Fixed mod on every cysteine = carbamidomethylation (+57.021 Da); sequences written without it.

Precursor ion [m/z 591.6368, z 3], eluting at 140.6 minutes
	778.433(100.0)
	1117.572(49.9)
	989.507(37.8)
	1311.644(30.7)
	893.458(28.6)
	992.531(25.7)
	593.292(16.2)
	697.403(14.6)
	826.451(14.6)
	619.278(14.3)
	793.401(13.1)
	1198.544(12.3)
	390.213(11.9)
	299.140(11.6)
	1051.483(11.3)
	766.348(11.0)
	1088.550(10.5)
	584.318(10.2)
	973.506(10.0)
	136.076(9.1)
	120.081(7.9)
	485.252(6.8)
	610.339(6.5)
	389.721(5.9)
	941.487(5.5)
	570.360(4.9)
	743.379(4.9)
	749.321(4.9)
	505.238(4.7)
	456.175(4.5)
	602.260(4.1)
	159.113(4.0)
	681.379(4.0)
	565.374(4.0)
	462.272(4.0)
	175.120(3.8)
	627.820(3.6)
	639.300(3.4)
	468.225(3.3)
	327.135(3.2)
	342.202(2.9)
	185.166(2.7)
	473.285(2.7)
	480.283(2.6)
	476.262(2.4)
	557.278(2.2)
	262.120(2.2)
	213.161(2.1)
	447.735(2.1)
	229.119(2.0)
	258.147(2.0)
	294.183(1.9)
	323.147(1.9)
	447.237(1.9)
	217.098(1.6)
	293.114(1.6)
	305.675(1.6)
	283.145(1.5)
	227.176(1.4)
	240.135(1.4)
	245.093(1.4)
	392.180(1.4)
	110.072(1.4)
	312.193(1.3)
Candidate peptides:
- FNTVGHQYELVFYR (prob. 90%)
Monoisotopic mass: 1771.8682 Da | Precursor mass error: +11.5 ppm | Bond coverage: 10 of 13 | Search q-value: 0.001 | Measured neutral mass: 1771.889 Da | Residues the ladder does not order: F1-N2, T3-V4, F12-Y13
Assigned peaks:
	778.433(100.0) = ?
	1117.572(49.9) = y8
	989.507(37.8) = y7
	1311.644(30.7) = y10
	893.458(28.6) = ?
	992.531(25.7) = ?
	593.292(16.2) = ?
	697.403(14.6) = y5
	826.451(14.6) = y6
	619.278(14.3) = ?
	793.401(13.1) = ?
	1198.544(12.3) = ?
	390.213(11.9) = ?
	299.140(11.6) = ?
	1051.483(11.3) = ?
	766.348(11.0) = ?
	1088.550(10.5) = ?
	584.318(10.2) = y4
	973.506(10.0) = ?
	136.076(9.1) = imm. Y
	120.081(7.9) = imm. F
	485.252(6.8) = y3
	610.339(6.5) = ?
	389.721(5.9) = ?
	941.487(5.5) = ?
	570.360(4.9) = ?
	743.379(4.9) = ?
	749.321(4.9) = ?
	505.238(4.7) = ?
	456.175(4.5) = ?
	602.260(4.1) = ?
	159.113(4.0) = ?
	681.379(4.0) = ?
	565.374(4.0) = ?
	462.272(4.0) = ?
	175.120(3.8) = y1
	627.820(3.6) = y9++
	639.300(3.4) = b6-NH3
	468.225(3.3) = y3-NH3
	327.135(3.2) = ?
	342.202(2.9) = int(ELV)
	185.166(2.7) = ?
	473.285(2.7) = ?
	480.283(2.6) = ?
	476.262(2.4) = ?
	557.278(2.2) = ?
	262.120(2.2) = b2
	213.161(2.1) = ?
	447.735(2.1) = ?
	229.119(2.0) = ?
	258.147(2.0) = int(TVG)
	294.183(1.9) = ?
	323.147(1.9) = int(GHQ)
	447.237(1.9) = ?
	217.098(1.6) = ?
	293.114(1.6) = ?
	305.675(1.6) = ?
	283.145(1.5) = ?
	227.176(1.4) = ?
	240.135(1.4) = int(TVG-H2O)
	245.093(1.4) = b2-NH3
	392.180(1.4) = ?
	110.072(1.4) = imm. H
	312.193(1.3) = ?

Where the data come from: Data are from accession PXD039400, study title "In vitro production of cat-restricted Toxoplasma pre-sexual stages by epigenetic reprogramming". Species in the dataset: Homo sapiens and Toxoplasma gondii RH. Infected human fibroblasts were lysed in cell lysis buffer. Proteins were stacked on a NuPAGE gel and digested in-gel with trypsin. NanoLC-MS/MS used a 200 cm µPAC column, a 360-min gradient and a Q Exactive HF. Experimental condition: strain: RH AP2XII-1 mAID / AP2XI-2 mAID; material: infected human foreskin fibroblast cells; genotype: AP2XII-1 and AP2XI-2 conditional double knockdown (auxin-inducible degron); treatment: indole-3-acetic acid (AP2 depletion); time: 48 h; medium: DMEM with 10% fetal bovine serum. The digestion used trypsin. Tandem mass spectra were obtained on Q Exactive HF.